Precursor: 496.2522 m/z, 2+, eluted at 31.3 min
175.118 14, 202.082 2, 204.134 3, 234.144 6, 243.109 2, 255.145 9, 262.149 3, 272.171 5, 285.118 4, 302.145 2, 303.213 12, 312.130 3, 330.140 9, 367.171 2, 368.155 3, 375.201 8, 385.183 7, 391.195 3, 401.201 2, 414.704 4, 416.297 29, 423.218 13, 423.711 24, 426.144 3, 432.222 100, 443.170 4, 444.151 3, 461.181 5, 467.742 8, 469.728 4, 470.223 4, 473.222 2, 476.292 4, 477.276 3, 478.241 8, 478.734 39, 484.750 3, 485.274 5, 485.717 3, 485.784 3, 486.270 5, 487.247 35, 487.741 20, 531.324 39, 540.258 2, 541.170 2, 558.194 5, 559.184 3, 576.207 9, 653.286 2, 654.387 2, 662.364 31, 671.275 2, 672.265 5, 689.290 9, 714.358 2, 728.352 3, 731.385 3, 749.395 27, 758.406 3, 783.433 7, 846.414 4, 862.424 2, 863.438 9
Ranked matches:
  GANSMDIKR (confidence 0.99)
Elemental formula: C39H70N14O14S | Precursor mass error: -1.8 ppm | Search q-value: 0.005 | Measured neutral mass: 990.490 Da | Order not fixed by the main ion series: none
Interpreted peaks: y1 at 175.118, int NS at 202.082, b3 at 243.109, a4 at 302.145, y2 at 303.213, b4-H2O at 312.130, b4 at 330.140, y6 2+ at 375.201, y3 at 416.297, y7-H2O 2+ at 423.218, y7-NH3 2+ at 423.711, y7 2+ at 432.222, b5-H2O at 443.170, b5-NH3 at 444.151, b5 at 461.181, y8 2+ at 467.742, p-H2O 2+ at 487.247, p-NH3 2+ at 487.741, y4 at 531.324, b6-H2O at 558.194, b6-NH3 at 559.184, b6 at 576.207, y5 at 662.364, b7-H2O at 671.275, b7-NH3 at 672.265, b7 at 689.290, y6-H2O at 731.385, y6 at 749.395, y7-NH3 at 846.414, y7 at 863.438

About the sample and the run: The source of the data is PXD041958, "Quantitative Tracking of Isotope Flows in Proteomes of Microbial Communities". Recorded for this sample: organism: acid mine drainage microbial community; material: biofilm; time: time point 0; setting: laboratory bioreactor, 40 °C, aerobic. Proteolysis was carried out with trypsin. The fragmentation method was CID, and the measurements were made on LTQ Orbitrap Velos.